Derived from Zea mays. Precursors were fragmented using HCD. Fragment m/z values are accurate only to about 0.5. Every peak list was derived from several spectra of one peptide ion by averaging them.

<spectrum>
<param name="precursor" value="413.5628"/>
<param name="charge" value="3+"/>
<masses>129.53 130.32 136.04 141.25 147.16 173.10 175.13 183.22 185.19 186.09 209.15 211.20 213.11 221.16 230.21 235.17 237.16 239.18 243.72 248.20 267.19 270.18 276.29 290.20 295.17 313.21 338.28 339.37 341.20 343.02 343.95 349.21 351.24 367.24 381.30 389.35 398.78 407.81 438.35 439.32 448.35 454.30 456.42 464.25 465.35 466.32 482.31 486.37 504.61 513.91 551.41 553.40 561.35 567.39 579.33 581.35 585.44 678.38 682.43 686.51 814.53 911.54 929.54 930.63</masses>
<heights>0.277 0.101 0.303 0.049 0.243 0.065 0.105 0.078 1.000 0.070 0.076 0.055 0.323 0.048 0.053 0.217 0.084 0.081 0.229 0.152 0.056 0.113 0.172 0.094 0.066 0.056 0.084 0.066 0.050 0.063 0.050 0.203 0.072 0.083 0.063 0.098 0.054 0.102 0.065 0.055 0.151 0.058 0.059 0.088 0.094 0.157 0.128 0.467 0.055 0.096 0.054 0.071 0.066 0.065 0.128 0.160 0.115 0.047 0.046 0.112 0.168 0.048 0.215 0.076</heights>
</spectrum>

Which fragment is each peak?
{"y(1)": 147.16, "y(3)++": 175.13, "a(2)": 185.19, "b(2) or b(4)++": 213.11, "y(2)-H2O": 230.21, "y(2)": 248.20, "y(3)": 349.21, "y(8)-H2O++": 398.78, "y(4)": 448.35, "a(5)": 454.30, "b(5)-H2O": 464.25, "y(9)++": 465.35, "b(5)": 482.31, "y(10)++": 513.91, "b(6)": 553.40, "y(5)-H2O": 567.39, "y(5)": 585.44, "y(6)": 686.51, "y(8)": 814.53, "y(9)-H2O": 911.54, "y(9)": 929.54, "y(9) isotope": 930.63}

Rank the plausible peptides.
LVPDGATHVTTK (prob. 0.99)

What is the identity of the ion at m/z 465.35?
The peak at m/z 465.35 belongs to y(9)++, i.e. the last 9 residues (DGATHVTTK), charge 2+.

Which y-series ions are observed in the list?
y1, y2, y3, y4, y5, y6, y8, y9 and y10.

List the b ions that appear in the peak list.
b5 and b6.

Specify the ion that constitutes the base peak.
Assignment for m/z 185.19: a(2), i.e. the first 2 residues (LV), charge 1+, minus CO.